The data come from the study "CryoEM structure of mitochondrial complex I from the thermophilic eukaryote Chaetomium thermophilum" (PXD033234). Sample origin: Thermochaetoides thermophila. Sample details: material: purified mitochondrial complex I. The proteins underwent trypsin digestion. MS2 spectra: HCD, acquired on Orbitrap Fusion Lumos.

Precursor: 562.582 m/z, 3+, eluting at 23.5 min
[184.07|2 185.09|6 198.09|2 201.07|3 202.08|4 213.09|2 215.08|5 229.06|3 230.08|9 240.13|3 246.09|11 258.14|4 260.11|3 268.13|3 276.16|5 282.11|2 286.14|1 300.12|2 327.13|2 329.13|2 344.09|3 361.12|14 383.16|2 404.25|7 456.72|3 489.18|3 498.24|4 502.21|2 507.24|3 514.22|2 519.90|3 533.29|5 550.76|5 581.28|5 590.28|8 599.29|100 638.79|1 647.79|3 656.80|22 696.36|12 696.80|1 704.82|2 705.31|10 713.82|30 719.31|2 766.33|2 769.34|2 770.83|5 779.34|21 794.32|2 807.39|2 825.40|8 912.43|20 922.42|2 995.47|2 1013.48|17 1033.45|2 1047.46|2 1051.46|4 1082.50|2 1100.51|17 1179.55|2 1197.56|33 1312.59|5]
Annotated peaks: y10^2+ at 599.29 | y10 at 1197.56 | y12^2+ at 713.82 | y11^2+ at 656.80 | y13^2+ at 779.34 | y7 at 912.43 | y9 at 1100.51 | y8 at 1013.48 | internal-MND at 361.12 | y5 at 696.36 | internal-MN at 246.09 | y12-17^2+ at 705.31 | internal-ND at 230.08 | y6 at 825.40 | y10-18^2+ at 590.28 | y3 at 404.25 | internal-PS at 185.09 | y13-17^2+ at 770.83 | y4 at 533.29 | y9^2+ at 550.76 | y11 at 1312.59 | y2 at 276.16 | internal-ND-28 at 202.08 | y8-18^2+ at 498.24 | y2-18 at 258.14 | internal-PST-18 at 268.13 | y13^3+ at 519.90 | y11-18^2+ at 647.79 | y8^2+ at 507.24 | b3 at 260.11 | b5 at 489.18 | y7^2+ at 456.72 | y12-18^2+ at 704.82 | y10-18 at 1179.55 | y9-18 at 1082.50 | internal-DPS-18 at 282.11 | internal-DPS at 300.12 | y6-18 at 807.39 | internal-PSTSE at 502.21 | internal-DP at 213.09 | y8-18 at 995.47 | internal-NDP at 327.13 | internal-PST at 286.14
Sequence: GAMNDPSTSEYEKEK
Confidence in the match: high
Chemical formula: C69H108N18O29S
Monoisotopic mass: 1684.7250 Da
Cleavages seen: 12 of 14
Protein match: Mitochondrial heat shock protein 60-like protein (CTHT_0006080, G0RYB3)
Protein's organism: Chaetomium thermophilum